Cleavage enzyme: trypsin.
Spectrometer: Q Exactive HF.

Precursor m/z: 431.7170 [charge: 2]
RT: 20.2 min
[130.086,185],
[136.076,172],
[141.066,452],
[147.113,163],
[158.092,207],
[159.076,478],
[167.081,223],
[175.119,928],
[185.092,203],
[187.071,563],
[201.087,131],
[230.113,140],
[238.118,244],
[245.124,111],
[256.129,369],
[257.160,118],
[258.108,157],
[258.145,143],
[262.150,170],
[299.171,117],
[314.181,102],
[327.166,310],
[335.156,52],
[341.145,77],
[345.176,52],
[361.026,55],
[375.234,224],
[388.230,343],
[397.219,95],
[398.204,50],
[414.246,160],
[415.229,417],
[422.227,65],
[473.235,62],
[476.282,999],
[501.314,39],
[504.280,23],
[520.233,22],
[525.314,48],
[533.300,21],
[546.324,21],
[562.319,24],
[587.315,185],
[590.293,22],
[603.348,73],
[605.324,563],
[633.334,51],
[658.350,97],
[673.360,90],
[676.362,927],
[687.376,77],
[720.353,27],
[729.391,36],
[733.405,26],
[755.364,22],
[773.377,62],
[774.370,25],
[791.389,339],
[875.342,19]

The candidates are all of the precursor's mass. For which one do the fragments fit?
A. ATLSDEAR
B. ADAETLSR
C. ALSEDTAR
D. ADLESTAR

Option: B; peptide: ADAETLSR.

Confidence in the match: confident, 99%
Interpreted peaks:
158.092: y1-NH3
159.076: a2
175.119: y1
187.071: b2
201.087: internal-AE
230.113: a3
245.124: y2-NH3
258.108: b3
262.150: y2
375.234: y3
476.282: y4
587.315: y5-H2O
605.324: y5
658.350: y6-H2O
676.362: y6
773.377: y7-H2O
791.389: y7